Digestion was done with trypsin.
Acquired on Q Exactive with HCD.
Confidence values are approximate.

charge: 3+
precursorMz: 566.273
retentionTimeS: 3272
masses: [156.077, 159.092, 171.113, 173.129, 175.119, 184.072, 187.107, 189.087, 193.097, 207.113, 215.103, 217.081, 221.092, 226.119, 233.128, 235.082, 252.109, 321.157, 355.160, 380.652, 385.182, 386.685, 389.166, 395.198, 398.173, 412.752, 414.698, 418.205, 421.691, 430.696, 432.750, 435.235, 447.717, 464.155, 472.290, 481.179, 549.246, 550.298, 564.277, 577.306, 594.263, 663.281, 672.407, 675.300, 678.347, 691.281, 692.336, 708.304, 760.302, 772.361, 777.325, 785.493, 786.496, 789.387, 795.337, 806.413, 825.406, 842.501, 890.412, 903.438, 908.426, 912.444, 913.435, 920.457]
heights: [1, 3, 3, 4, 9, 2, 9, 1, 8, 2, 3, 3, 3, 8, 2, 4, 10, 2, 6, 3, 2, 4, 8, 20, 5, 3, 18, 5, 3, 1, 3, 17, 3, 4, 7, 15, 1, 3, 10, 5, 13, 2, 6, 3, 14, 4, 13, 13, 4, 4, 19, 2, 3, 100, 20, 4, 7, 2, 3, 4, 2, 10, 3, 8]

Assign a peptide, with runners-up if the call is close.
NHNDLNSLPQEPYR
Conf.: 99%

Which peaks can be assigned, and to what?
- y6, 789.387
- y6^2, 395.198
- b7, 795.337
- b7-H2O, 777.325
- y3, 435.235
- b4, 481.179
- b6, 708.304
- y5, 692.336
- b5, 594.263
- b2, 252.109
- y4, 564.277
- y1, 175.119
- b7-H2O^2, 389.166
- int PQ, 226.119
- int PQE, 355.160
- b7^2, 398.173
- y3-NH3, 418.205
- y6-NH3, 772.361
- b2-NH3, 235.082
- y6-NH3^2, 386.685
- b6-NH3, 691.281
- b4-NH3, 464.155
- b8-H2O, 890.412
- b8, 908.426
- y2-NH3, 321.157

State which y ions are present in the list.
y1, y3, y4, y5 and y6.

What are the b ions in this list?
b2, b4, b5, b6, b7 and b8.

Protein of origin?
Lysosomal alpha-glucosidase (Gaa, Q6P7A9), residues 673 to 686.